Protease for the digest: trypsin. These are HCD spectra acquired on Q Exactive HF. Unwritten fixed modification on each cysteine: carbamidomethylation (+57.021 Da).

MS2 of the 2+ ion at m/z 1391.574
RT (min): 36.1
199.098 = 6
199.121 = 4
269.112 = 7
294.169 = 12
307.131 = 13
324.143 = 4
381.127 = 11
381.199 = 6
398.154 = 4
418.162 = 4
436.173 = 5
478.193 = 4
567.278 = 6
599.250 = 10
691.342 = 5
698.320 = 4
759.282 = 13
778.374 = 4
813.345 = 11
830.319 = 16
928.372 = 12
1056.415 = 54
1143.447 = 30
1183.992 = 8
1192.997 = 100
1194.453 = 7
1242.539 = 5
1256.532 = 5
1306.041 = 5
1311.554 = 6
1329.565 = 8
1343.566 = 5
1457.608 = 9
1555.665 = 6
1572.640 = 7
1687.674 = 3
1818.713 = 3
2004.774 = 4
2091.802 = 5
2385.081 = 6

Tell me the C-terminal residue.
Lysine, symbol K.

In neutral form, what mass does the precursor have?
Taking the proton mass 1.00728 off the m/z and then multiplying by 2 gives 2781.133 Da.

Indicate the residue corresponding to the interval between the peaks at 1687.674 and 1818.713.
The gap is 131.039, which matches methionine (M), residue mass 131.040.

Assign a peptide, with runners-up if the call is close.
GNPEPPVSGEMDDNSLSPEACYECK
ID confidence: near certain

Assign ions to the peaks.
478.193  b5-NH3
567.278  PPVSGE internal
599.250  y4
691.342  b7
759.282  y5
778.374  b8
830.319  y6
1056.415  y8
1143.447  y9
1183.992  y21-H2O 2+
1192.997  y21 2+
1256.532  y10
1306.041  y23 2+
1343.566  y11
1457.608  y12
1572.640  y13
1687.674  y14
1818.713  y15
2004.774  y17
2091.802  y18

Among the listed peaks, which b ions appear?
b7 and b8.

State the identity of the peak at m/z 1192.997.
That peak, m/z 1192.997, is y21 2+: the last 21 residues (PPVSGEMDDNSLSPEACYECK), charge 2+.

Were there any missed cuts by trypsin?
Count: 0.